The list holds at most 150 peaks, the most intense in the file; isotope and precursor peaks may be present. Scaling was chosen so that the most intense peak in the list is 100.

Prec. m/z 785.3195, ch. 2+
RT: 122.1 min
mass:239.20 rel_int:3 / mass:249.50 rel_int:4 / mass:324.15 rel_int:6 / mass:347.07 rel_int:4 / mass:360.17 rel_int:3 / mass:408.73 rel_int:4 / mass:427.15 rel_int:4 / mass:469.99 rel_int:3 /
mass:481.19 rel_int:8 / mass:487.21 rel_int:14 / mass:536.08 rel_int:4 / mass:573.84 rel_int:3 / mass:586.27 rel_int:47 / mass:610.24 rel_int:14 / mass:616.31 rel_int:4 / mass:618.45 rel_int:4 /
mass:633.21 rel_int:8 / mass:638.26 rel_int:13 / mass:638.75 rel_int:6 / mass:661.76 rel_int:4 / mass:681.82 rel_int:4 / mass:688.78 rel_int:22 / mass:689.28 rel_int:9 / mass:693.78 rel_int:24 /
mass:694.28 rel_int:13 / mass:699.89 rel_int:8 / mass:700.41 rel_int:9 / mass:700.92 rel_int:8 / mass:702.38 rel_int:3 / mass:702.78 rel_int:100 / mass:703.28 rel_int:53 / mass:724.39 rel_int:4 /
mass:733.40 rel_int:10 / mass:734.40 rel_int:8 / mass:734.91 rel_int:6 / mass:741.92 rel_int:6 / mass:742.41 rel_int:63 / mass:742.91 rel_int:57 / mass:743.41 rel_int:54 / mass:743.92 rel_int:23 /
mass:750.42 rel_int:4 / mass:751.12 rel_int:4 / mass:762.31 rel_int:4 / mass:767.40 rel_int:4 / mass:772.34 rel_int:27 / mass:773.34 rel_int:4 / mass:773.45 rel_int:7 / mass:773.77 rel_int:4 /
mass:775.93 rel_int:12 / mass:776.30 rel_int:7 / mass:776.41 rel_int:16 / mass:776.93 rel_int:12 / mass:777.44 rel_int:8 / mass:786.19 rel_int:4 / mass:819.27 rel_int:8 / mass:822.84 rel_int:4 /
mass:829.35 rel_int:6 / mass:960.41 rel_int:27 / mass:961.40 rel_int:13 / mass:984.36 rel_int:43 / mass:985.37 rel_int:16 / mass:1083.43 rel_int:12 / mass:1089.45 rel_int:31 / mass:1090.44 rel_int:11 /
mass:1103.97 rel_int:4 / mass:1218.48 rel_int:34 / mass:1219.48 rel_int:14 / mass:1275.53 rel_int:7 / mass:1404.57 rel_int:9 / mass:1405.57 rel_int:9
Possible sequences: {"HWYVGEGMEEGEF": "99%"}
Mods: none; Calculated mass: 1568.6242 Da; Precursor error: +0.2 ppm; Backbone bonds with an ion: 10 of 12; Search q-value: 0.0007
Identified fragments: 324.15 b2; 481.19 y4; 487.21 b3; 586.27 b4; 610.24 y5; 638.26 b11^2+; 693.78 b12-H2O^2+; 694.28 b12-H2O^2+ isotope; 702.78 b12^2+; 703.28 b12^2+ isotope; 772.34 b6; 773.34 b6 isotope; 776.30 precursor-H2O^2+; 829.35 b7; 960.41 b8; 961.40 b8 isotope; 984.36 y9; 985.37 y9 isotope; 1083.43 y10; 1089.45 b9; 1218.48 b10; 1219.48 b10 isotope; 1275.53 b11; 1404.57 b12; 1405.57 b12 isotope

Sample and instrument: Species of origin: Homo sapiens. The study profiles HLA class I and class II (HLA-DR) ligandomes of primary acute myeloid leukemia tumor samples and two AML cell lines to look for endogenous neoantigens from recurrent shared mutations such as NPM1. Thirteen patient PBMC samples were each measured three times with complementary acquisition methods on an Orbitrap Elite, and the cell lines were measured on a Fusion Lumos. Experimental condition: material: peripheral blood mononuclear cells; clinical group: acute myeloid leukemia; extract: HLA-bound peptides (immunoprecipitation). Sample preparation did not include digestion with a protease. Fragmentation was done with CID.